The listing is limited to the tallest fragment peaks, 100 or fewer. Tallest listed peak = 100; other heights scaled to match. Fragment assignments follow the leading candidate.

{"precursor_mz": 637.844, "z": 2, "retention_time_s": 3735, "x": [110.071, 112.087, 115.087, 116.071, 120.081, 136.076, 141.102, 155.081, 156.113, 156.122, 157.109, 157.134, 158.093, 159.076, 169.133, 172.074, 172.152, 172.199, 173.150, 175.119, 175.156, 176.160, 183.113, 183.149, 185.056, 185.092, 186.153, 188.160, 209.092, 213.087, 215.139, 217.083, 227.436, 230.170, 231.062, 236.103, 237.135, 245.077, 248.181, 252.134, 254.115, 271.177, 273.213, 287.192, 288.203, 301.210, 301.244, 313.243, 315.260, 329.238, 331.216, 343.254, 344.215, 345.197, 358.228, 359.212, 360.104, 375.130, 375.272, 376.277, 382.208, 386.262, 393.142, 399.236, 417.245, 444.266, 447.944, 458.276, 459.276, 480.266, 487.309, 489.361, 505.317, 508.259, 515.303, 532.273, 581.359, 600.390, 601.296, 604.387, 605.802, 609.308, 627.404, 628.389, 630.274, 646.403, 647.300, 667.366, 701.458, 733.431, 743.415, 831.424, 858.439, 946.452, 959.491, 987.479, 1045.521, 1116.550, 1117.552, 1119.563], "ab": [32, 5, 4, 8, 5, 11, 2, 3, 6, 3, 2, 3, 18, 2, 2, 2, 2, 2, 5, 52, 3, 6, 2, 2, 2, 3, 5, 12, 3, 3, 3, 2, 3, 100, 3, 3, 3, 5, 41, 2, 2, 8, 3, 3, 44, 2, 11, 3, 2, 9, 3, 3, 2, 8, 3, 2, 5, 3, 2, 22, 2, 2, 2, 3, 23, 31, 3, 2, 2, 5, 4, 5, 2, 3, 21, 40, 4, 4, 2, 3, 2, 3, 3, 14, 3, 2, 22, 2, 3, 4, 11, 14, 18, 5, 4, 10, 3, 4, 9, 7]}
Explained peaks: 175.12: y1, 288.20: y2, 417.25: y3, 532.27: y4, 647.30: y5, 831.42: y7, 946.45: y8, 329.24: b1, 444.27: b2, 515.30: b3, 628.39: b4, 743.42: b5, 858.44: b6, 987.48: b7, 157.11: y1-H2O, 158.09: y1-NH3, 271.18: y2-NH3, 399.24: y3-H2O, 630.27: y5-NH3, 301.24: a1, 487.31: a3, 600.39: a4, 959.49: a7, 217.08: int DE-CO, 231.06: int N[Deamidated]D, 245.08: int DE, 360.10: int N[Deamidated]DE, 112.09: imm. R-NH3, 230.17: intact tag
Hits: {"[TMT6plex]-VDALN[Deamidated]DEIR": 0.99}
Modifications: a TMT 6/10/11-plex tag on the N-terminus and deamidation on N5
Molecular formula: C51[13C]4H92N13[15N]O20
Theoretical neutral mass: 1273.6717 Da
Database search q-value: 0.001
From protein: Structural maintenance of chromosomes protein 3 (SMC3, Q9UQE7)
Protein positions: 797-805
Taxon: Homo sapiens
Order not shown by the fragments: none

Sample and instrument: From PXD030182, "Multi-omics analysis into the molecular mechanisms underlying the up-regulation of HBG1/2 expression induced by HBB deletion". The sample under study is from Homo sapiens. The study asks how homozygous knockout of HBB in the human erythroid progenitor cell line HUDEP2 leads to up-regulation of HBG1/2 (fetal globin). Wild-type and HBB-knockout cells (three biological replicates each) were compared by ATAC-seq, RNA-seq, TMT-labelled proteomics and TiO2-enriched phosphoproteomics. The proteins underwent trypsin digestion. These are HCD spectra acquired on LTQ Orbitrap.